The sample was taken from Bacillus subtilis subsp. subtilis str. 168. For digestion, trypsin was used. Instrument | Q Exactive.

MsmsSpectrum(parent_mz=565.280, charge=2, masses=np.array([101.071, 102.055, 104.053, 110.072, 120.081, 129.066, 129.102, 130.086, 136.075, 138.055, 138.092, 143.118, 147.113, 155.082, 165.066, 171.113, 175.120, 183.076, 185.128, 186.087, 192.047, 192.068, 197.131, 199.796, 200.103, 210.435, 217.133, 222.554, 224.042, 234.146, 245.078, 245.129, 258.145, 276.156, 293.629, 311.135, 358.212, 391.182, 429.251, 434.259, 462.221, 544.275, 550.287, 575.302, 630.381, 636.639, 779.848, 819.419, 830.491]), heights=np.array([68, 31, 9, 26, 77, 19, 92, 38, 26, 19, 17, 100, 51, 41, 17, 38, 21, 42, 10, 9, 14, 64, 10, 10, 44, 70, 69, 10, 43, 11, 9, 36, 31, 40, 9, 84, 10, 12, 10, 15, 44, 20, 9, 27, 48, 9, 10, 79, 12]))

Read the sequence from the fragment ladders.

The precursor, m/z 565.280 with charge state 2+, has neutral mass 1128.545 Da.

y-ion ladder, read starting at the C-terminus, from H2O plus a proton (19.018):
y1 147.113: +128.095 = K
y2 276.156: +129.043 = E
y3 391.182: +115.026 = D
y4 462.221: +71.039 = A
y5 575.302: +113.081 = L/I
y7 819.419: +244.117 = maybe F + P, or L/I + M; order not shown
The last y ion falls 310.13 short of MH+, which corresponds to maybe F + Y; order not shown

b ladder, read from the N-terminal end, beginning with a proton (1.007):
b? 183.076: +182.069 = residues not identified by this step
b? 311.135: +128.059 = Q

Together the steps give (182.069 Da)Q(244.117 Da)LADEK, with each open stretch written as its mass. Leu and Ile weigh the same, so both are written L.

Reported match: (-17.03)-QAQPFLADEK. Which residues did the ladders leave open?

(-17.03)-QA weighs 182.069, for the gap of 182.069.
PF weighs 244.121, for the gap of 244.117.
Whole peptide: calculated 1128.545 Da, measured 1128.545.

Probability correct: 99%
Interpreted peaks: 147.113: y1; 276.156: y2; 391.182: y3; 462.221: y4; 575.302: y5; 819.419: y7; 183.076: b2; 311.135: b3; 129.102: y1-H2O; 130.086: y1-NH3; 258.145: y2-H2O; 165.066: b2-H2O; 155.082: a2; 358.212: internal-PFL; 429.251: internal-PFLA; 544.275: internal-PFLAD; 101.071: imm. Q; 102.055: imm. E; 120.081: imm. F